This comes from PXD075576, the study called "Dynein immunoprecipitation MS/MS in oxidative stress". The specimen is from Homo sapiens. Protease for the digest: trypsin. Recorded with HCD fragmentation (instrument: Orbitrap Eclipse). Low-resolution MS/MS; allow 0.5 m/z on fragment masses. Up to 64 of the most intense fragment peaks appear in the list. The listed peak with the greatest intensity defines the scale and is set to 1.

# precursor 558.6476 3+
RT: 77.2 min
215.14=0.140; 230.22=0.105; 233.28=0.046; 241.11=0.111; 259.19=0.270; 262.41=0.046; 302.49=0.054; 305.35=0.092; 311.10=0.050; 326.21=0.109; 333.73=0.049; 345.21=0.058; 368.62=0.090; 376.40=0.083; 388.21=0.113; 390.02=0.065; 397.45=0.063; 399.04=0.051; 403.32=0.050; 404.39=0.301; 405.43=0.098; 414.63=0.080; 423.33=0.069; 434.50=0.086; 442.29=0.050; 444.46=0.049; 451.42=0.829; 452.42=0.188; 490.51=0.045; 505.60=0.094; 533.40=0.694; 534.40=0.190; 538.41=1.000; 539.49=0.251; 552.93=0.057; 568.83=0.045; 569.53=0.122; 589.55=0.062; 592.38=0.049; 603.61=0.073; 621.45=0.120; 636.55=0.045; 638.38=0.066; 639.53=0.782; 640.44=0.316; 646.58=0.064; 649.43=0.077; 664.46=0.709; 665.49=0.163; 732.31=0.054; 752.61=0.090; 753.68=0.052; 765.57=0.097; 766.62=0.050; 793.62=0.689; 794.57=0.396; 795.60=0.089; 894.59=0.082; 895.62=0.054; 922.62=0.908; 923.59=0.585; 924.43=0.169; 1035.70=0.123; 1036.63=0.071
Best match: [+304.2071]-VEMEELTSK[+304.2071]
Posterior probability: 0.99
Monoisotopic mass: 1672.9203 Da
Mass error: +0.4 ppm
Intensity explained: 74%
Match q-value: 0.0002
Protein's organism: Homo sapiens
Precursor neutral mass: 1672.921 Da
Fragment matches:
a(1)	376.40
b(4)-18^2	388.21
b(4)^2	397.45
b(1)	404.39
b(1) iso1	405.43
y(1)	451.42
y(1) iso1	452.42
b(2)	533.40
b(2) iso1	534.40
y(2)	538.41
y(2) iso1	539.49
b(7)^2	568.83
y(3)-18	621.45
y(3)	639.53
y(3) iso1	640.44
b(3)	664.46
b(3) iso1	665.49
y(4)	752.61
y(4) iso1	753.68
b(4)	793.62
b(4) iso1	794.57
b(5)	922.62
b(5) iso1	923.59
b(6)	1035.70
b(6) iso1	1036.63